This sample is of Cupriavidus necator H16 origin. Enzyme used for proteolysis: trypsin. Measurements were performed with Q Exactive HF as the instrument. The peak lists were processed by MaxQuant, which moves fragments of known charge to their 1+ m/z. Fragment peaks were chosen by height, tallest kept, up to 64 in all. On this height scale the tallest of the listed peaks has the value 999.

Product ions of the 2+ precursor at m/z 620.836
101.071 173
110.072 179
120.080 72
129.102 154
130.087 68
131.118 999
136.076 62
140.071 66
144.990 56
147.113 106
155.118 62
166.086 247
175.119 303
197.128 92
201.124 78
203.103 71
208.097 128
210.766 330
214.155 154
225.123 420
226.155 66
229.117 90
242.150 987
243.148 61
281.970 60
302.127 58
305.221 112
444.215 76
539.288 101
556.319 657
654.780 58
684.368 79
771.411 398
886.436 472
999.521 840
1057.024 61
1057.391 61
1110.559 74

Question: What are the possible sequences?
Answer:
- LQIDSQPGAGVR	confident, 99%

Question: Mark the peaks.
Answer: imm(Q) 101.071, y(1) 175.119, internal ID-CO 201.124, a(2) 214.155, b(2)-NH3 225.123, internal ID 229.117, b(2) 242.150, y(6) 556.319, y(8) 771.411, y(9) 886.436, y(10) 999.521, y(11)-NH3 1110.559

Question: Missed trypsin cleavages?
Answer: Missed sites: 0.